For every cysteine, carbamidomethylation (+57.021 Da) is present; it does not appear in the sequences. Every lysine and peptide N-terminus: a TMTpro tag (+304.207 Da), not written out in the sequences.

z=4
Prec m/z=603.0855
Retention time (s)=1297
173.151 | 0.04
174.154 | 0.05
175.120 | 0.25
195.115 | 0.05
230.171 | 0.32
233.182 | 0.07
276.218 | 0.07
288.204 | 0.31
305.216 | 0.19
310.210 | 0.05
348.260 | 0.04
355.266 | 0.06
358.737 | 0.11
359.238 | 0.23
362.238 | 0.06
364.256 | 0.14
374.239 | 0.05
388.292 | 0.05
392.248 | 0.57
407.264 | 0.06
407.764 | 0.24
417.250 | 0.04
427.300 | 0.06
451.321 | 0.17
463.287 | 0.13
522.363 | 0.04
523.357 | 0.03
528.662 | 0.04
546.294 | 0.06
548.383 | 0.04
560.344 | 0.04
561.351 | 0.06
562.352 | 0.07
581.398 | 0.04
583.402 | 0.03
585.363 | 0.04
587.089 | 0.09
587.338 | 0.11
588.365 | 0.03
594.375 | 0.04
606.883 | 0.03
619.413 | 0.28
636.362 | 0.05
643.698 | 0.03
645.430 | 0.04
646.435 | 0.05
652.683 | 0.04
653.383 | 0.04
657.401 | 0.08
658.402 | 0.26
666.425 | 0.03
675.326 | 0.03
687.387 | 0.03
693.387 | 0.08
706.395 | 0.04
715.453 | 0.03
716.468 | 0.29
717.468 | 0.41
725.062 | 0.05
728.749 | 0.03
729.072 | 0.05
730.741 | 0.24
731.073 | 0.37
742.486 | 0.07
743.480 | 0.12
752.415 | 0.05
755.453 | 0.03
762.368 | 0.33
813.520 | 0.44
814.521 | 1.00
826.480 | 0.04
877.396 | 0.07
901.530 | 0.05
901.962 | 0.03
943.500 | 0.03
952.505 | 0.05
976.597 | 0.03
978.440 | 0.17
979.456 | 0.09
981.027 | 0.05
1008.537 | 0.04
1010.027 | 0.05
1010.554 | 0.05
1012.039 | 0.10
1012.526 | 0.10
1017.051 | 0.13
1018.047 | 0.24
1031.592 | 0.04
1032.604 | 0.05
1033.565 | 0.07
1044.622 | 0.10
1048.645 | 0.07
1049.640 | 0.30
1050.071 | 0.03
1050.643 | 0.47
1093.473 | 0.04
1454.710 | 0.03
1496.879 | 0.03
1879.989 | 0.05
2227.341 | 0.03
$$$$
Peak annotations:
mz,ion
175.12,y_1
288.20,y_2
305.22,tag ion
417.25,y_3
546.29,y_4
587.09,parent-CH4SO^4+
587.34,parent-CH4SO^4+ 13C
675.33,y_5
762.37,y_6
877.40,y_7
978.44,y_8
1093.47,y_9
Top hit: KM[Oxidation]KDTDSEEEIR 90%
Monoisotopic mass: 2408.3039 Da
Precursor error: +3.7 ppm
Intensity explained: 15%
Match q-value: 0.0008
Measured neutral mass: 2408.313 Da
Order not fixed by the main ion series: K1-K3

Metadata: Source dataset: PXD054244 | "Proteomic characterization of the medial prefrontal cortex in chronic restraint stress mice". Species of origin: Mus musculus. Experimental condition: material: medial prefrontal cortex. Enzymatic digestion was performed using trypsin. The instrument in this experiment was Orbitrap Fusion Lumos.